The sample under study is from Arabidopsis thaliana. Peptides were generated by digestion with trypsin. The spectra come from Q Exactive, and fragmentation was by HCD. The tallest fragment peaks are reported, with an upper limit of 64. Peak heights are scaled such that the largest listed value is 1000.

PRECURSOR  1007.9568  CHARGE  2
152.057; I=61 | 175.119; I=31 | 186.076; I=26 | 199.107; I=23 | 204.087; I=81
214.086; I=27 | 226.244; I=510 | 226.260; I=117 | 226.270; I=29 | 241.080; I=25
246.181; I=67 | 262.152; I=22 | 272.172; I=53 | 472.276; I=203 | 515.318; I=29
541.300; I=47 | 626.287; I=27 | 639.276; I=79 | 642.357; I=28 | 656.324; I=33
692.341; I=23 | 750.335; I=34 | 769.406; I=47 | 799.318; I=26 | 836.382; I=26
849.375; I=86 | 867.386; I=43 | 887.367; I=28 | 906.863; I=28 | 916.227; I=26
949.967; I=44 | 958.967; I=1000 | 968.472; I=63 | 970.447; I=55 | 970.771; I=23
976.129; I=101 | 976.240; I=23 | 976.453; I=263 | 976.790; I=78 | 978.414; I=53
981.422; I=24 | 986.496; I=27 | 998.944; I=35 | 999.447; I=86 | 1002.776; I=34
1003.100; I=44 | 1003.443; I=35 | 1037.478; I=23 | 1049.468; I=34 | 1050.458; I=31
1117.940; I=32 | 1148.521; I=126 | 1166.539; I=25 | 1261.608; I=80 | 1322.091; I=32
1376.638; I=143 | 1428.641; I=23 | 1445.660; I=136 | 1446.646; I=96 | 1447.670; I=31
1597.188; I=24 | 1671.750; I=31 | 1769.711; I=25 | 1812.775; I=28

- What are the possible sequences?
  VRDESFDEAVLDS[Phospho]PEVK - confident, 99%

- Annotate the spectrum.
  m/z 246.181: y2
m/z 472.276: y4
m/z 639.276: y5
m/z 867.386: y7
m/z 1037.478: y9
m/z 1166.539: y10
m/z 1428.641: y12
m/z 849.375: b7
m/z 978.414: b8
m/z 1049.468: b9
m/z 1148.521: b10
m/z 1261.608: b11
m/z 1376.638: b12
m/z 1769.711: b15
m/z 541.300: y5-H3PO4
m/z 656.324: y6-H3PO4
m/z 769.406: y7-H3PO4
m/z 1445.660: b13-H3PO4
m/z 1671.750: b15-H3PO4
m/z 836.382: b15-H3PO4++
m/z 958.967: p-H3PO4++
m/z 998.944: p-H2O++
m/z 999.447: p-NH3++

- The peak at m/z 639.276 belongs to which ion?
  The annotation at m/z 639.276 is y5, which stands for the last 5 residues (SPEVK), charge 1+.

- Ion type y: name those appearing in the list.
  y2, y4, y5, y7, y9, y10 and y12.

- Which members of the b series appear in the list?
  b7, b8, b9, b10, b11, b12 and b15.

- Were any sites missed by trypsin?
  Yes, 1; the enzyme did not cut after R2.